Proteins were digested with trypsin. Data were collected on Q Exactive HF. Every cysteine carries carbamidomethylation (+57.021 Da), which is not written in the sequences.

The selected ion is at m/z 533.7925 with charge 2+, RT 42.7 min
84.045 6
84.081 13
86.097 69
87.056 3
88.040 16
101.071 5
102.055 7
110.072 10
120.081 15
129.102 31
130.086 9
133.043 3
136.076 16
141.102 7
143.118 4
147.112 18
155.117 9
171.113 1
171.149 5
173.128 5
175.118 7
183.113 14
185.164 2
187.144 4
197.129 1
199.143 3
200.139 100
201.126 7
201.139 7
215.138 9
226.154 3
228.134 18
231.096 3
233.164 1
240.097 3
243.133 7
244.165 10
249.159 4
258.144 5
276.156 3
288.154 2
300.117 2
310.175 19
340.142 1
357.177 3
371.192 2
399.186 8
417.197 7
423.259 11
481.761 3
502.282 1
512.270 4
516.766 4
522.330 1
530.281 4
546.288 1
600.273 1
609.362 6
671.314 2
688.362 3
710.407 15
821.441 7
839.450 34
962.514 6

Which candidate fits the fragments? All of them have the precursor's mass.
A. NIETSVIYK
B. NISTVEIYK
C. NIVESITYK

A fits best.

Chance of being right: 99%
Matched peaks: {"84.045": "Imm-E-H2O", "84.081": "Imm-K-NH3", "86.097": "Imm-L/I", "87.056": "a1", "102.055": "Imm-E", "129.102": "y1-H2O", "130.086": "y1-NH3", "136.076": "Imm-Y", "147.112": "y1", "200.139": "a2", "215.138": "int. IE-CO", "228.134": "b2", "231.096": "int. ET", "243.133": "int. IE", "288.154": "int. TSV", "310.175": "y2", "357.177": "b3", "417.197": "int. ETSV", "423.259": "y3", "522.330": "y4", "609.362": "y5", "710.407": "y6", "821.441": "y7-H2O", "839.450": "y7"}